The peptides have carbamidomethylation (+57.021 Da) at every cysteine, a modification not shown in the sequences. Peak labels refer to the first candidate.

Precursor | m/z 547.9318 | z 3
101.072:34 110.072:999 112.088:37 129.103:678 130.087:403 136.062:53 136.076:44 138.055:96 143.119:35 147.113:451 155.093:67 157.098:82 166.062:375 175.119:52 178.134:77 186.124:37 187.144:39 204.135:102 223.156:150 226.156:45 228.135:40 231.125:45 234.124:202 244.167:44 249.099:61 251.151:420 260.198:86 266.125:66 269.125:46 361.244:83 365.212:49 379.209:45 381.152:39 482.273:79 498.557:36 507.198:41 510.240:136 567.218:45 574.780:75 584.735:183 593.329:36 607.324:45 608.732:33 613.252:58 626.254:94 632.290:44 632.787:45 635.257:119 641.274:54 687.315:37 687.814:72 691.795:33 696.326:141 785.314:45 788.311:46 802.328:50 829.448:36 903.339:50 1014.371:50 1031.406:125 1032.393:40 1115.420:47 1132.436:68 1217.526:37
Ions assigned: y1 at 147.113, y2 at 260.198, y3 at 361.244, y10 2+ at 574.780, y11 2+ at 632.290, y12 2+ at 696.326, y13 3+ at 510.240, b2 at 251.151, b3 at 379.209, b11 2+ at 641.274, b12 2+ at 691.795, y1-H2O at 129.103, y1-NH3 at 130.087, y12-H2O 2+ at 687.315, y12-NH3 2+ at 687.814, a2 at 223.156, int HQ at 266.125, int HQD at 381.152, imm Q at 101.072, imm H at 110.072, imm R-NH3 at 112.088, y11 2+ iso1 at 632.787
Best candidate: IHQDTERGDNDTIK (prob. 90%)
Mods: none
Elemental formula: C66H108N22O27
Error: -1.1 ppm
Explained intensity: 58%
Bond coverage: 7 of 13
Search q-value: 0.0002
Protein: Mitochondrial zinc maintenance protein 1, mitochondrial (mzm1, Q9P3Q9)
Position in protein: 81-94

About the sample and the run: The biological material was derived from Neurospora crassa. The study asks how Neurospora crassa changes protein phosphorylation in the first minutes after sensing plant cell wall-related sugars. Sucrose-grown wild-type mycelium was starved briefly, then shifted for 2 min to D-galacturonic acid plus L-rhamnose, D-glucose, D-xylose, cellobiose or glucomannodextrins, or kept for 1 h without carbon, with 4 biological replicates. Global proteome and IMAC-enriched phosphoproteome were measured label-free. Recorded for this sample: strain: FGSC 2489; genotype: wild type; medium: Vogel's salts, pre-grown on 2% sucrose; treatment: cellobiose; dose: 0.5%; time: 2 minute. The digest was prepared with trypsin. Measurements were performed with Q Exactive as the instrument.